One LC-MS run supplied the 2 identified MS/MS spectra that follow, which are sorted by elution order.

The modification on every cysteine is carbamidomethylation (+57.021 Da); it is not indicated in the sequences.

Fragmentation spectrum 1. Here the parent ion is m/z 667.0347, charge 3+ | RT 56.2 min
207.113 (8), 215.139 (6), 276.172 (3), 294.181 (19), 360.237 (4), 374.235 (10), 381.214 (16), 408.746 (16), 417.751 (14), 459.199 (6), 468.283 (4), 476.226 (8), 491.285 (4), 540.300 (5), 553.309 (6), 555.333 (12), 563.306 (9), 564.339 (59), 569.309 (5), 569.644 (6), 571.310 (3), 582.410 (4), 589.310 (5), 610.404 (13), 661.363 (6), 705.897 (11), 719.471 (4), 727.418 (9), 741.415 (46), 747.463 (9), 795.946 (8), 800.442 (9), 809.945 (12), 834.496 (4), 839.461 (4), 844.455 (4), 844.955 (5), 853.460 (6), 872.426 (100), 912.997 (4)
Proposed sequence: FGDRIPADIRVVAAHSFK
Probability correct: 90%
Theoretical neutral mass: 1998.0799 Da
Ion assignments: b8 872.426, y10(2+) 564.339, b14(2+) 741.415, y2 294.181, y3 381.214, y10-H2O(2+) 555.333, b15(2+) 809.945, b13(2+) 705.897, b4 476.226, b4-NH3 459.199, b16(2+) 853.460, PADIR internal 553.309, precursor-NH3(3+) 661.363, b16-NH3(2+) 844.955, b5 589.310, b16-H2O(2+) 844.455, y2-H2O 276.172, b10(2+) 571.310

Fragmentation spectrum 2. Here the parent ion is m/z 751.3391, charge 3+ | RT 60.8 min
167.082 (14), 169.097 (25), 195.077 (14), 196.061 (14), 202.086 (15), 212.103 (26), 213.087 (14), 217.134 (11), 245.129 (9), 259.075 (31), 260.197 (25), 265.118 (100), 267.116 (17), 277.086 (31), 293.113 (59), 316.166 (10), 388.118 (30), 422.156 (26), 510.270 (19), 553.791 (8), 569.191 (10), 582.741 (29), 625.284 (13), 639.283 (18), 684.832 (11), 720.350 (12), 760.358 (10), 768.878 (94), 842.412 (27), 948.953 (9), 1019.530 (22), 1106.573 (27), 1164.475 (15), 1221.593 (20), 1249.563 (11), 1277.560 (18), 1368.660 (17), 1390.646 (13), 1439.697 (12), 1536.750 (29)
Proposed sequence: YEEM(+15.99)FPAFSDSRECNLLK
Probability correct: 99%
Theoretical neutral mass: 2250.9926 Da
Ion assignments: a2 265.118, y13(2+) 768.878, b2 293.113, EM(+15.99)-H2O internal 259.075, EM(+15.99) internal 277.086, y13 1536.750, y14(2+) 842.412, b3 422.156, y2 260.197, PA internal 169.097, y8 1019.530, y10 1221.593, y8(2+) 510.270, y11 1368.660, y12(2+) 720.350, y12 1439.697, y11(2+) 684.832, FP-CO internal 217.134, FPA internal 316.166, b4 569.191, y13-NH3(2+) 760.358, FP internal 245.129

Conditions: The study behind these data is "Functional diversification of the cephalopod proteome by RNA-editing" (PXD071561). Sample species: Doryteuthis pealeii. Peptides were produced with trypsin as the protease. Measured on Orbitrap Exploris 480 (HCD).